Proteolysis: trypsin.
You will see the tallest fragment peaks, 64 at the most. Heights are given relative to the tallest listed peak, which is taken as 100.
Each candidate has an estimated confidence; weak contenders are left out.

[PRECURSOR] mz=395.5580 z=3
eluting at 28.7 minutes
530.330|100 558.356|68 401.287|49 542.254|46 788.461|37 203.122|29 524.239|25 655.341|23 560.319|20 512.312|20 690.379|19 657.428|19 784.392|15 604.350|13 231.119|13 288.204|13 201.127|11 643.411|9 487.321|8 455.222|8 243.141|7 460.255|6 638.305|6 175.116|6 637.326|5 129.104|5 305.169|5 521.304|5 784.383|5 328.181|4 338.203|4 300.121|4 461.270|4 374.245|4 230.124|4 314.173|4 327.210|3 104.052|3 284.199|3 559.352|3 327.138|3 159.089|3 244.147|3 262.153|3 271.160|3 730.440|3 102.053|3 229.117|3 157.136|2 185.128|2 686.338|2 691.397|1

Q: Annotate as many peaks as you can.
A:
| m/z | ion |
|---|---|
| 175.116 | y(1) +R |
| 288.204 | y(2) +I |
| 401.287 | y(3) +L |
| 530.330 | y(4) +E |
| 643.411 | y(5) +L |
| 730.440 | y(6) +S |
| 243.141 | b(2) +KN |
| 455.222 | b(4) +PD |
| 542.254 | b(5) +S |
| 655.341 | b(6) +L |
| 784.383 | b(7) +E |
| 512.312 | y(4)-H2O |
| 524.239 | b(5)-H2O |
| 637.326 | b(6)-H2O |
| 638.305 | b(6)-NH3 |

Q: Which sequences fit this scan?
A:
- KNPDSLELIR - confident

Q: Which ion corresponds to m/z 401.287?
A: The signal at m/z 401.287 corresponds to y(3), namely the last 3 residues (LIR), charge 1+.

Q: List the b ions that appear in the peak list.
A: b2, b4, b5, b6 and b7.

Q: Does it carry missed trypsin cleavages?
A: 1 skipped, after K1.

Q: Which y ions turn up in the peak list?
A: y1, y2, y3, y4, y5 and y6.